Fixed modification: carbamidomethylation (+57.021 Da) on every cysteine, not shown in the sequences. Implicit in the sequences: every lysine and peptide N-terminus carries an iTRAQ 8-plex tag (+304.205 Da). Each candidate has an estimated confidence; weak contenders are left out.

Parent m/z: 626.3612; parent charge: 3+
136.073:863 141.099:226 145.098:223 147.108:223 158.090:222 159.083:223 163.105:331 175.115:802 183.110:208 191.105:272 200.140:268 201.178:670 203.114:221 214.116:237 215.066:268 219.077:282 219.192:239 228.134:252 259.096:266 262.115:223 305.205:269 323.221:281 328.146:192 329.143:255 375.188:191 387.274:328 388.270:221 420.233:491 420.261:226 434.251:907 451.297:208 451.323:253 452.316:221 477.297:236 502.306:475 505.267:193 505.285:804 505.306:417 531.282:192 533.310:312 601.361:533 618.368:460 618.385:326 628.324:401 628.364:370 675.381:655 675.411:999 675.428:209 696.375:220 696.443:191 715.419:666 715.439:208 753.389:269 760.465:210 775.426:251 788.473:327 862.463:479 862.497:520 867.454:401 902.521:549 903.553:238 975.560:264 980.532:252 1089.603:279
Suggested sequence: EALGLNLFNVDVIR
ID confidence: 99%
Modified residues: only the fixed ones; Calculated monoisotopic mass: 1876.0725 Da; Error: -5.7 ppm; Share of listed intensity explained: 35%; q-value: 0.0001; Precursor neutral mass: 1876.062 Da; Order not shown by the fragments: V12-R14
Peak assignments: y3 (387.274) | y4 (502.306) | y5 (601.361) | y6 (715.419) | y7 (862.463) | y8 (975.560) | y9 (1089.603) | b1 (434.251) | b2 (505.285) | b3 (618.368) | b4 (675.411) | b5 (788.473) | b6 (902.521) | y1-17 (158.090) | a2 (477.297) | NVD internal (329.143)

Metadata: Sample: Arachis hypogaea. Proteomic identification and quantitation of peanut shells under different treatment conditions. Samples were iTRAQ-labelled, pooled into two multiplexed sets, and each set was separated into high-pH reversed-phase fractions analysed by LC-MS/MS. The sample: run type: fraction series; material: shell; extract: high-pH reversed-phase peptide fraction; itraq channels: mixed treatment conditions. The proteins were cleaved with trypsin. MS used: TripleTOF 5600.